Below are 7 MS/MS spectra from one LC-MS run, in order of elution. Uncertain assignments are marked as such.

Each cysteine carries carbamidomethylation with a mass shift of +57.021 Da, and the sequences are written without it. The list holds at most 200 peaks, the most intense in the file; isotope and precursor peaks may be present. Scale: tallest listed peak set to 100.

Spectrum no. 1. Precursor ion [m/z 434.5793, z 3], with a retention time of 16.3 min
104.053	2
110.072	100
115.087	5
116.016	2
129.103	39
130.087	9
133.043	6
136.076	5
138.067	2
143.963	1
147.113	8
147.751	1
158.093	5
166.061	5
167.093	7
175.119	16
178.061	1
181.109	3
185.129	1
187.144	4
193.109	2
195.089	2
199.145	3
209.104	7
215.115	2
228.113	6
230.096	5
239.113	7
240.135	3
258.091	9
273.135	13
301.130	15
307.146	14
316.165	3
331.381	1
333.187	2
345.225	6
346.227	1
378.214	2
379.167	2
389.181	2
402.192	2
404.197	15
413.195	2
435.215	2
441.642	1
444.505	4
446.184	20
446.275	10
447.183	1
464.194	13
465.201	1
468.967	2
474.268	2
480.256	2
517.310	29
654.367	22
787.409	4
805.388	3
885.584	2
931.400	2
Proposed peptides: unidentified

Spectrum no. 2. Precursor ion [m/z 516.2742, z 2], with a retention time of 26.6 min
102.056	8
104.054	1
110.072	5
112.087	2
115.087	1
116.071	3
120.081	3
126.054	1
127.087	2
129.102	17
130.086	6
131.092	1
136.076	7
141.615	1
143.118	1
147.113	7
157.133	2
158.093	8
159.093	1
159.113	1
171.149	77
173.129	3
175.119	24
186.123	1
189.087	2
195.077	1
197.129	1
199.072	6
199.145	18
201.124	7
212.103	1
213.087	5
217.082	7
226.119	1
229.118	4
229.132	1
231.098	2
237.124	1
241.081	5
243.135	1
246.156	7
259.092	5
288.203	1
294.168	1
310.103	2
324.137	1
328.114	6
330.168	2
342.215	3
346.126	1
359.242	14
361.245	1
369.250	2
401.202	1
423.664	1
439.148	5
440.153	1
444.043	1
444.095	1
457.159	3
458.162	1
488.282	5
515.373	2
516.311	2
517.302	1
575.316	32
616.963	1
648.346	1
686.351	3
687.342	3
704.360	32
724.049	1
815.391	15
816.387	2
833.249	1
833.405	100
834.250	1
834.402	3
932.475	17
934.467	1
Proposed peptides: {"VVLNDDGTAK": "30%", "another sequence or form": "70%"}
Identified fragments: 833.405 y8+, 171.149 a2+, 199.145 b2+, 129.102 y1-H2O+, 932.475 y9+, 815.391 y8-H2O+, 147.113 y1+, 201.124 y2-NH3+, 130.086 y1-NH3+, 834.402 y8+ isotope, 816.387 y8-H2O+ isotope, 237.124 y5-H2O++, 131.092 y1-NH3+ isotope

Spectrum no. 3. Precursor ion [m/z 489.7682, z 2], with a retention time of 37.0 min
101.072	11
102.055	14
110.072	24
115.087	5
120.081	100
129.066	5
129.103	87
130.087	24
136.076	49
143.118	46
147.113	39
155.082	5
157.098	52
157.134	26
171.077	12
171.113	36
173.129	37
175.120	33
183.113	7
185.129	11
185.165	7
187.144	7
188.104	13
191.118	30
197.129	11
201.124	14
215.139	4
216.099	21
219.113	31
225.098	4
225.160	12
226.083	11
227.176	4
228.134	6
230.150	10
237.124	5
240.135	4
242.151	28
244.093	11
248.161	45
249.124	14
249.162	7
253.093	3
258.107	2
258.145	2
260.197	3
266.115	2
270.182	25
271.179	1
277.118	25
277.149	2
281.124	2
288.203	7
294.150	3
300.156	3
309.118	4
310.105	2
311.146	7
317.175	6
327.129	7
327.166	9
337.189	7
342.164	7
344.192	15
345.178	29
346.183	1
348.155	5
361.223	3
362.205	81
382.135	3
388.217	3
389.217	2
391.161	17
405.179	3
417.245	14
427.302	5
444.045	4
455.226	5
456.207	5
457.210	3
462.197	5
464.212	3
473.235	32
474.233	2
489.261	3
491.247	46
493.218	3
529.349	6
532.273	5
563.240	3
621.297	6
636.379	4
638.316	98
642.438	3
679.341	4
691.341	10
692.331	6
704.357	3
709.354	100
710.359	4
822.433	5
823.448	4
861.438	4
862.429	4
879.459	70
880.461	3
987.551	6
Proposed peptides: {"GLVFDKDGK": "25%", "another sequence or form": "75%"}
Identified fragments: 120.081 imm(F), 709.354 y6+, 129.103 y1-H2O+, 143.118 a2+, 147.113 y1+, 171.113 b2+, 270.182 b3+, 130.087 y1-NH3+, 417.245 b4+, 691.341 y6-H2O+, 692.331 y6-NH3+, 532.273 b5+, 710.359 y6+ isotope

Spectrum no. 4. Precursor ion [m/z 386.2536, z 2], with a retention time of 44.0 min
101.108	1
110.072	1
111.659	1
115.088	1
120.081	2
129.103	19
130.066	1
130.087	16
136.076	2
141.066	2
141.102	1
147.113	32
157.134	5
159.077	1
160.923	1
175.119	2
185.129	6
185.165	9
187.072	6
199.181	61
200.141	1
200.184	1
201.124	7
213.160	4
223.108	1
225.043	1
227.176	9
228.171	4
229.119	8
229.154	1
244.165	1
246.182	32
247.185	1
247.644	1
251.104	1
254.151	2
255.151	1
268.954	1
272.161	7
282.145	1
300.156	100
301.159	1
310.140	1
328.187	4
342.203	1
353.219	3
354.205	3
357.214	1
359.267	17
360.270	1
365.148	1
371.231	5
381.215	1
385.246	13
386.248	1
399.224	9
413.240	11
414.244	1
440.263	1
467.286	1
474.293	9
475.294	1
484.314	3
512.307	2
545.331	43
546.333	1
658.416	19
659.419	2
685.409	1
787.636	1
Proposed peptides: {"LLADLVK": "95%"}
Modified residues: none; Bonds covered: 6 of 6
Identified fragments: 300.156 internal LAD, 199.181 a2+, 545.331 y5+, 246.182 y2+, 147.113 y1+, 129.103 y1-H2O+, 658.416 y6+, 359.267 y3+, 130.087 y1-NH3+, 385.246 a4+, 413.240 b4+, 474.293 y4+, 227.176 b2+, 399.224 internal ADLV, 185.165 internal LV-CO, 229.119 internal DL, 201.124 internal DL-CO, 187.072 internal AD, 185.129 internal LA, 157.134 internal LA-CO, 328.187 internal DLV, 213.160 internal LV, 228.171 y2-H2O+, 659.419 y6+ isotope, 546.333 y5+ isotope, 200.184 a2+ isotope, 414.244 b4+ isotope, 159.077 internal AD-CO, 247.185 y2+ isotope, 229.154 y2-NH3+, 386.248 a4+ isotope, 301.159 internal LAD isotope, 101.108 imm(K), 475.294 y4+ isotope, 360.270 y3+ isotope

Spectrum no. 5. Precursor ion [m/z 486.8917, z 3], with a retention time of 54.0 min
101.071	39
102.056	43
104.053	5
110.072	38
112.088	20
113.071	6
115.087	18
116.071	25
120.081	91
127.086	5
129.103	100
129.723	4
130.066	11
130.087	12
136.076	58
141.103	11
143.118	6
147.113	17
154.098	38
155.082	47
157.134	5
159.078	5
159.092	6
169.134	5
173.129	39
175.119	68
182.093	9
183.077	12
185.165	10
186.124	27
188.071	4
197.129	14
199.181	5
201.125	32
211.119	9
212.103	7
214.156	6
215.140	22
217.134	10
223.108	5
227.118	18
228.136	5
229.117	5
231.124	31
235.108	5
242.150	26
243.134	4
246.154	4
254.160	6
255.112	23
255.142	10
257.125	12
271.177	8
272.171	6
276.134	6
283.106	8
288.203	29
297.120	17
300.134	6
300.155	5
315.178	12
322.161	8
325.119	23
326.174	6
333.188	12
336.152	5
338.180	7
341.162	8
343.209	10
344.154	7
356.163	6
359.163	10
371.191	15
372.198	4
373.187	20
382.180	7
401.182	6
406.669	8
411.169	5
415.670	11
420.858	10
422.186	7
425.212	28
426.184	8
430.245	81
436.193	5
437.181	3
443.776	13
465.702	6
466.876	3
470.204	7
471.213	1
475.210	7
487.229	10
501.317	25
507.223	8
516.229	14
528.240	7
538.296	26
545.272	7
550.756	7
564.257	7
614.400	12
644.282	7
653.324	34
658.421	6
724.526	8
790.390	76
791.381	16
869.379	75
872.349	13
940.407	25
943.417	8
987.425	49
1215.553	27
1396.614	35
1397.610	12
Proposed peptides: unassigned

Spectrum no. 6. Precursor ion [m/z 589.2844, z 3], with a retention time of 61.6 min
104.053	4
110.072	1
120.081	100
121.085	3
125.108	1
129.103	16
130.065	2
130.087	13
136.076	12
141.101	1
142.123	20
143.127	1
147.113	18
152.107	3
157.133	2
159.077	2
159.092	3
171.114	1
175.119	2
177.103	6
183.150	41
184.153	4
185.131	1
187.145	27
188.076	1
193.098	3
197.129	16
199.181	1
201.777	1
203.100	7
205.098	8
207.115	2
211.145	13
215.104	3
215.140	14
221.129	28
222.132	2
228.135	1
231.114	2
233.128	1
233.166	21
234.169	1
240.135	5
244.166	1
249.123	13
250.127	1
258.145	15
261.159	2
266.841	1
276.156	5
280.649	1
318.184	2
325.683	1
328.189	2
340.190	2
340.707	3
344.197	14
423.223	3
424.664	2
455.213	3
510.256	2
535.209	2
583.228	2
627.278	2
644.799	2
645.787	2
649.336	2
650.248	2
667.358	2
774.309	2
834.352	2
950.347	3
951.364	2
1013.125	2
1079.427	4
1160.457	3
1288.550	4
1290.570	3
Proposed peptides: not identified

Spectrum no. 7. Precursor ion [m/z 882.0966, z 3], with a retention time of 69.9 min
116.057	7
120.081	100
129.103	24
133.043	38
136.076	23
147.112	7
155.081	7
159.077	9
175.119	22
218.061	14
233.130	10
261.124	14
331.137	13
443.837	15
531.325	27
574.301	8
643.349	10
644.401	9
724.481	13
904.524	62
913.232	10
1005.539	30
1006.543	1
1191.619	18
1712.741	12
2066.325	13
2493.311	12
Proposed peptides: {"RPLFEFSGACAGCGETPYIGVLSR": "90%"}
Modified residues: only the fixed ones; Bonds covered: 6 of 23
Identified fragments: 120.081 imm(F), 904.524 y8+, 133.043 imm(C(cam)), 531.325 y5+, 136.076 imm(Y), 175.119 y1+, 1191.619 y11+, 643.349 b5+, 644.401 y6+

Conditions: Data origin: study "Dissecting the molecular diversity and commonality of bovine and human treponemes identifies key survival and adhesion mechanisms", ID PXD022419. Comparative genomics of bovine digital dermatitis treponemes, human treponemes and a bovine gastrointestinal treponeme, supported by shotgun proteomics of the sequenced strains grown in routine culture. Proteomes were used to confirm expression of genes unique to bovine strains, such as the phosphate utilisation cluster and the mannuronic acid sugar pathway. Sample details: material: cell pellet. The proteins had been digested by trypsin. Instrument | Q Exactive.